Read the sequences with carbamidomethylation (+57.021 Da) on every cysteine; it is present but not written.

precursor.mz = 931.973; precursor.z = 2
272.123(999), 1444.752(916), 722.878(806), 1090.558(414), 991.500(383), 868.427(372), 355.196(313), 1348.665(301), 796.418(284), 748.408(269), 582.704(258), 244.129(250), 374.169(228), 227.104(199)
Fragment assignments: 227.104: int. PE; 244.129: a_3; 272.123: b_3; 355.196: int. PEK; 374.169: int. FPE; 722.878: y_13++; 748.408: y_7; 796.418: y_14++; 991.500: y_9; 1090.558: y_10; 1444.752: y_13
Proposed peptide: DGVFPEKVNEGRPYAGK
How sure: 0.90
PTMs: none; Formula: C83H127N23O26; Backbone bonds with an ion: 5 of 16; Stretches of unproven order: D1-V3, P5-K7, N9-E10, G11-K17

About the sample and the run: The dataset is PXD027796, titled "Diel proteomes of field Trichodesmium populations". Field populations of the nitrogen-fixing cyanobacterium Trichodesmium were sampled over a diel cycle in the subtropical Atlantic to follow day-night oscillations of the proteome. Colonies were collected in biological triplicate at several time points, and the study asks how photosynthesis and nitrogen fixation can occur together during the day. The sample: organism: Trichodesmium; material: colonies of mixed morphology; setting: open ocean surface, subtropical Atlantic; extract: SDS protein extract, tryptic digest. enzyme=trypsin. What were the spectra measured on? Q Exactive HF.